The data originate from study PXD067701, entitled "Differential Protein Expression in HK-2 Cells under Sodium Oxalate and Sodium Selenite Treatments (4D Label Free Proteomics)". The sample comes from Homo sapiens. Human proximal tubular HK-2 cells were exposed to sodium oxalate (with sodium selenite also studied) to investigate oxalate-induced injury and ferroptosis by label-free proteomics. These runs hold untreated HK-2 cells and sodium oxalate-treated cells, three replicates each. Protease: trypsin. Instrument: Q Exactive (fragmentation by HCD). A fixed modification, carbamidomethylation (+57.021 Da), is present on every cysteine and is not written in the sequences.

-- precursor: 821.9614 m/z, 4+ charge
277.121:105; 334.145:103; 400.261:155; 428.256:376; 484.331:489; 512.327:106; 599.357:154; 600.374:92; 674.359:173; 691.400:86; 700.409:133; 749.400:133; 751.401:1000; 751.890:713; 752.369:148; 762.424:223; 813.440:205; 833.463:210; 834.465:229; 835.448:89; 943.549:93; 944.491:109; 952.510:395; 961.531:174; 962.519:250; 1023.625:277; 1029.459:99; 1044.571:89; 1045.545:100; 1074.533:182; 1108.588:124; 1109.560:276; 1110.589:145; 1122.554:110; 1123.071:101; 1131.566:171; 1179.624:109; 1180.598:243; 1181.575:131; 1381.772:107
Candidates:
1. LGGEAAHLPHLRPLPESQPSSSPLLQTAPGVK (60%)
2. other (40%)
Observed mass: 3283.816 Da
Annotation: [(400.261, "y4"), (512.327, "y10^2+"), (599.357, "y12^2+"), (691.400, "y14^2+"), (700.409, "y7"), (749.400, "b8"), (952.510, "b18^2+"), (962.519, "b28^3+"), (1023.625, "y10"), (1044.571, "b20^2+"), (1123.071, "b22-NH3^2+"), (1131.566, "b22^2+"), (1381.772, "y14")]